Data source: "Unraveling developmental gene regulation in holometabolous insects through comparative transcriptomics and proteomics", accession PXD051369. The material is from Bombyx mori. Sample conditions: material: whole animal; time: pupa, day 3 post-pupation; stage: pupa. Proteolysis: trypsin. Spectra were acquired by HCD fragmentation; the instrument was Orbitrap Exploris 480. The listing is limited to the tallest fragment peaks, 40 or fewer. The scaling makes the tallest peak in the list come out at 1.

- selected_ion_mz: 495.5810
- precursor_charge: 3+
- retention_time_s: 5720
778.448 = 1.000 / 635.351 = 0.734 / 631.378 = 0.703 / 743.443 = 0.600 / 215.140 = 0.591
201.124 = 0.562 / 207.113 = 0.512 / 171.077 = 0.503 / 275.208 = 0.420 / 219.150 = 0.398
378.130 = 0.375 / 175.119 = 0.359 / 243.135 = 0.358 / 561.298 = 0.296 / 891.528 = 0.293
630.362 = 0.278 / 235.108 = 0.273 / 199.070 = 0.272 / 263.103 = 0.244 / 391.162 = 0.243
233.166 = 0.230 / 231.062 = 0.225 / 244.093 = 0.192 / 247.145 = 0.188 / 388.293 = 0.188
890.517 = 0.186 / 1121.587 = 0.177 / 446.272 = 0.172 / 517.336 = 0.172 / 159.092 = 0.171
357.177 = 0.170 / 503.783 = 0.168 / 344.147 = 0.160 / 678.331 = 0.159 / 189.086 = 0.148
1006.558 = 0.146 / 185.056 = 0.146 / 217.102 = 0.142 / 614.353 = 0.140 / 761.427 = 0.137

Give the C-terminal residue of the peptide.
Lysine, K.

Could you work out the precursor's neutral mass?
Result 1483.721 Da; calc: (m/z − 1.00728) × 3.

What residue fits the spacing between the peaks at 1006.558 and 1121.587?
The gap is 115.029, which matches aspartate (D), residue mass 115.027.

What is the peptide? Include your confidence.
  ESFDDLFNEIKK, firm

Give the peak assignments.
189.086 -> a2, 199.070 -> b2-H2O, 275.208 -> y2, 344.147 -> internal DDL, 357.177 -> internal NEI, 378.130 -> internal FDD, 388.293 -> y3, 391.162 -> internal FNE, 446.272 -> y7++, 503.783 -> y8++, 517.336 -> y4, 561.298 -> y9++, 614.353 -> y5-NH3, 631.378 -> y5, 761.427 -> y6-NH3, 778.448 -> y6, 891.528 -> y7, 1006.558 -> y8, 1121.587 -> y9

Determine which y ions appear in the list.
y2, y3, y4, y5, y6, y7, y8 and y9.

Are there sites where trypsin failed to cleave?
The peptide has 1, after K11.